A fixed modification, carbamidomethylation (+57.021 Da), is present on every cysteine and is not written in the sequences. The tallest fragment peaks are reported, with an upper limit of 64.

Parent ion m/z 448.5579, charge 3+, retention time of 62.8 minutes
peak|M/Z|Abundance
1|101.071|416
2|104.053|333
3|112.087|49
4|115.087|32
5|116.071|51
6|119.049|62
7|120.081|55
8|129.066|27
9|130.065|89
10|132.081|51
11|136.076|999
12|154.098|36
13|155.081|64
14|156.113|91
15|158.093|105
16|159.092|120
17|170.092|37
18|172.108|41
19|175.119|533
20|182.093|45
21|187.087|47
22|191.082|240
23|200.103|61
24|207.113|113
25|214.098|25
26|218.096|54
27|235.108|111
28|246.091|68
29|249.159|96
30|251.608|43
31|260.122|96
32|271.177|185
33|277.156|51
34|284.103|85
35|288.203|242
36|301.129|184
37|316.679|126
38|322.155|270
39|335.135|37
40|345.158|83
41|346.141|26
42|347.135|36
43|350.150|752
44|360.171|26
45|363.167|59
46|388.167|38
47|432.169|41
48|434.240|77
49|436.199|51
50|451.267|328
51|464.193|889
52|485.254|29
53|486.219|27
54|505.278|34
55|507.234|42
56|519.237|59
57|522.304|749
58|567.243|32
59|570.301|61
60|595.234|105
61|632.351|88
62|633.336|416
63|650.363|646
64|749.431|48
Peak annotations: 136.076 (immonium Y), 464.193 (b3), 350.150 (b2), 522.304 (y4), 650.363 (y5), 175.119 (y1), 633.336 (y5-NH3), 101.071 (immonium Q), 104.053 (immonium M), 451.267 (y3), 322.155 (a2), 288.203 (y2), 271.177 (y2-NH3), 301.129 (internal WN), 159.092 (immonium W), 207.113 (internal AY-CO), 235.108 (internal AY), 595.234 (b4), 158.093 (y1-NH3), 249.159 (internal YL-CO), 345.158 (internal NMV), 434.240 (y3-NH3), 246.091 (internal NM), 200.103 (internal QA), 363.167 (internal QAY), 218.096 (internal NM-CO), 436.199 (a3), 277.156 (internal YL), 112.087 (immonium R-NH3), 749.431 (y6), 172.108 (internal QA-CO), 432.169 (internal WNM), 505.278 (y4-NH3), 567.243 (a4)
Peptide call: YWNMVQAYLR, probability 99%
PTMs: none; Molecular formula: C63H90N16O15S; Share of listed intensity explained: 82%; Cleavages seen: 8 of 9; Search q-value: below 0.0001; Precursor neutral mass: 1342.652 Da; Order taken from the database: Y1-W2

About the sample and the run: The enzyme used for digestion was trypsin. Peptide fragmentation: HCD.